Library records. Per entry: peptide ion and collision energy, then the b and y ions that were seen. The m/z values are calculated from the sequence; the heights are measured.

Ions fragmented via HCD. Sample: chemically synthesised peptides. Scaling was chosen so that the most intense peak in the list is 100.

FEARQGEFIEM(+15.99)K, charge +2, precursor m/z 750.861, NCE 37
147.113 38 y1
277.118 23 b2
294.148 46 y2
345.172 1 b6^2
348.155 3 b3
409.693 10 b7^2
423.191 7 y3
483.227 10 b8^2
504.257 22 b4
536.275 2 y4
612.806 3 y10^2
632.315 5 b5
683.343 3 y5
689.337 23 b6
818.379 100 b7
869.407 1 y7
965.448 95 b8
1078.532 37 b9
1207.574 68 b10
1224.604 2 y10
1354.610 2 b11

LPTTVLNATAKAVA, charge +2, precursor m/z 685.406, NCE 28
189.123 8 y2
211.144 22 b2
312.192 16 b3
388.255 16 y4
413.239 5 b4
512.308 39 b5
560.340 8 y6
591.348 100 b12^2
625.392 9 b6
628.864 32 y13^2
631.377 7 y7
640.882 45 b13^2
745.420 27 y8
858.504 33 y9
957.573 13 y10
982.557 20 b10
1058.620 9 y11
1159.668 27 y12
1181.689 9 b12

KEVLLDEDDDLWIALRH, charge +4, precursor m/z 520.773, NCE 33
156.077 93 y1
248.653 3 y4^2
258.145 21 b2
305.195 4 y5^2
312.178 16 y2
357.213 27 b3
398.235 13 y6^2
425.262 19 y3
454.777 9 y7^2
470.297 100 b4
496.299 71 y4
512.290 12 y8^2
569.804 16 y9^2
583.381 23 b5
609.383 58 y5
627.317 24 y10^2
642.339 5 b16^3
691.839 11 y11^2
698.408 21 b6
749.352 20 y12^2
795.462 37 y6
908.547 6 y7
1023.573 3 y8

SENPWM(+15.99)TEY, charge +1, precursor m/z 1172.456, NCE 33
182.081 5 y1
217.082 59 b2
311.124 11 y2
331.125 100 b3
412.171 12 y3
428.178 78 b4
559.207 38 y4
614.257 56 b5
745.286 17 y5
761.292 57 b6
842.339 85 y6
862.340 15 b7
956.382 12 y7
991.383 8 b8

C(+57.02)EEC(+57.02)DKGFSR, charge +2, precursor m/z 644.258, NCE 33
175.119 27 y1
262.151 13 y2
290.081 72 b2
419.123 37 b3
435.200 29 y7^2
466.241 67 y4
499.722 42 y8^2
564.243 29 y9^2
594.336 82 y5
694.181 12 b5
709.363 50 y6
869.393 89 y7
998.436 100 y8
1127.479 9 y9

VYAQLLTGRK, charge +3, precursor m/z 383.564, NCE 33
147.113 12 y1
231.145 4 y4^2
263.139 17 b2
287.687 4 y5^2
303.214 4 y2
344.229 3 y6^2
360.235 18 y3
408.259 3 y7^2
443.777 8 y8^2
461.283 84 y4
525.309 5 y9^2
574.367 89 y5
687.451 100 y6
815.510 22 y7
886.547 13 y8

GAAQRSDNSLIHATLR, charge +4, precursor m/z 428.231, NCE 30
129.066 36 b2
175.119 22 y1
200.103 5 b3
288.203 4 y2
299.177 82 y5^2
355.719 13 y6^2
389.251 22 y3
412.261 3 y7^2
455.777 4 y8^2
460.288 79 y4
461.588 4 y12^3
504.274 13 y13^3
512.799 3 y9^2
527.953 22 y14^3
597.347 100 y5
613.828 1 y11^2
710.431 34 y6
823.515 4 y7

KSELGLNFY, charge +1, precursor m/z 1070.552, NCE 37
182.081 17 y1
216.134 56 b2
329.150 39 y2
345.177 74 b3
443.193 8 y3
458.261 53 b4
515.282 79 b5
628.366 100 b6
742.409 26 b7
889.478 8 b8

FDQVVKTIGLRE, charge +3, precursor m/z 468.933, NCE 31
148.060 41 y1
263.103 29 b2
294.179 4 y5^2
304.162 19 y2
359.200 6 b6^2
391.161 20 b3
408.751 26 y7^2
417.246 7 y3
458.285 14 y8^2
474.267 100 y4
490.230 52 b4
507.819 18 y9^2
571.848 32 y10^2
587.351 43 y5
589.298 100 b5
629.362 89 y11^2
688.399 65 y6
717.393 29 b6
816.494 29 y7
818.441 7 b7
915.562 20 y8
1014.631 4 y9